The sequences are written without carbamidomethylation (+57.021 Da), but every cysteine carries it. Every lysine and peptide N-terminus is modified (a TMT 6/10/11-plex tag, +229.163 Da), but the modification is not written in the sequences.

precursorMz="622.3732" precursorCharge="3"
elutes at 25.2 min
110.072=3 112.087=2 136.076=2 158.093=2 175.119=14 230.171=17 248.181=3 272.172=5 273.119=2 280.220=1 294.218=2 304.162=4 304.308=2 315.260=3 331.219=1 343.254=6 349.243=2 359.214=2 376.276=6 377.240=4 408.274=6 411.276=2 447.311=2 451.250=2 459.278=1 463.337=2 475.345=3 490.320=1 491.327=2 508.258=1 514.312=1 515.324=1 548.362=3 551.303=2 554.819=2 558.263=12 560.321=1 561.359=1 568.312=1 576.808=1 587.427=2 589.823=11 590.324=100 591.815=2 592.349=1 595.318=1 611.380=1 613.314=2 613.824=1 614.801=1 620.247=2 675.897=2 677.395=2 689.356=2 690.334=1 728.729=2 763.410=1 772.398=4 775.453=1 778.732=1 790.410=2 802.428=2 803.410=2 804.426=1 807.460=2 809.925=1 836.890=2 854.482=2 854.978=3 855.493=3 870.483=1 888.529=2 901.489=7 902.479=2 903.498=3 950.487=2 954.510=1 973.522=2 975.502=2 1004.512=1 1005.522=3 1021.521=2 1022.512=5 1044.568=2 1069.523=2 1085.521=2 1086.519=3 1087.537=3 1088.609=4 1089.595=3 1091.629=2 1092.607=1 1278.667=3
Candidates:
1. KPHAESLELQVR (confidence 90%)
PTMs: only the fixed ones; Calculated monoisotopic mass: 1864.0936 Da; Precursor mass error: +2.2 ppm; Backbone bonds with an ion: 7 of 11; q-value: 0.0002; Source protein: Extended synaptotagmin-1 (Esyt1, Q9Z1X1); Position in protein: 844-855; Precursor neutral mass: 1864.098 Da
Fragment ions:
175.119  y_1
515.324  y_4
973.522  y_8
1044.568  y_9
1278.667  y_11
587.427  b_1
294.218  b_1^2+
411.276  b_3^2+
554.819  b_6^2+
611.380  b_7^2+
675.897  b_8^2+
158.093  y_1-17
1091.629  b_6-17
110.072  imm(H)
112.087  imm(R-17)
230.171  tag ion

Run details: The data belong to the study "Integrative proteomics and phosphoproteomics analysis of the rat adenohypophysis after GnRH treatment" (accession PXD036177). The origin of the sample is Rattus norvegicus. The protease here was trypsin. Peptides were fragmented with HCD and the spectra were recorded on Q Exactive HF.